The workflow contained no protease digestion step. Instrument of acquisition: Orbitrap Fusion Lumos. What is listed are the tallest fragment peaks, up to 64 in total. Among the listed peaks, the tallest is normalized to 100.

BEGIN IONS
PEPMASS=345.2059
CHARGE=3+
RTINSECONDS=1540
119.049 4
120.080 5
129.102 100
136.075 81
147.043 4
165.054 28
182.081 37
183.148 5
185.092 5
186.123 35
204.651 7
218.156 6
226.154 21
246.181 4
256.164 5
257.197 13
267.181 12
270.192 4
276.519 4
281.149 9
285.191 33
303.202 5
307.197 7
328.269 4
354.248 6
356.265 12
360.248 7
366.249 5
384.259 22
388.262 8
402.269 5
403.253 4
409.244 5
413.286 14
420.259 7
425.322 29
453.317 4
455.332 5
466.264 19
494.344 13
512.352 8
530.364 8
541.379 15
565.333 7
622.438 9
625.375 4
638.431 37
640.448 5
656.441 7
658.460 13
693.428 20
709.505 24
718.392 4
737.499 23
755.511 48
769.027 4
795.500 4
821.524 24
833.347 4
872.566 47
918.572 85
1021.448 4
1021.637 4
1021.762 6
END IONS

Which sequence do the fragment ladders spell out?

Precursor record: m/z 345.2059 | charge 3+ | neutral mass 1032.596 Da.

The y ladder begins at 19.018 (water plus a proton) and is read from the C-terminus:
y1 182.081: +163.063 = Y
y2 281.149: +99.068 = V
y3 409.244: +128.095 = K
y4 466.264: +57.020 = G
y5 565.333: +99.069 = V
y6 693.428: +128.095 = K
y7 821.524: +128.096 = K
y8 918.572: +97.048 = P
Step from the last y ion to MH+: 115.03 = D

The sequence assigned to this spectrum is DPKKVGKVY, and its computed mass is 1032.597 Da.

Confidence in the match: secure
Peak assignments: 182.081 [y1], 281.149 [y2], 409.244 [y3], 466.264 [y4], 565.333 [y5], 693.428 [y6], 821.524 [y7], 918.572 [y8], 185.092 [a2], 285.191 [int(KVG)], 354.248 [int(PKK)], 356.265 [int(KKV)], 384.259 [int(VGKV)], 413.286 [int(KKVG)], 453.317 [int(PKKV)], 638.431 [int(PKKVGK)], 136.075 [Imm-Y]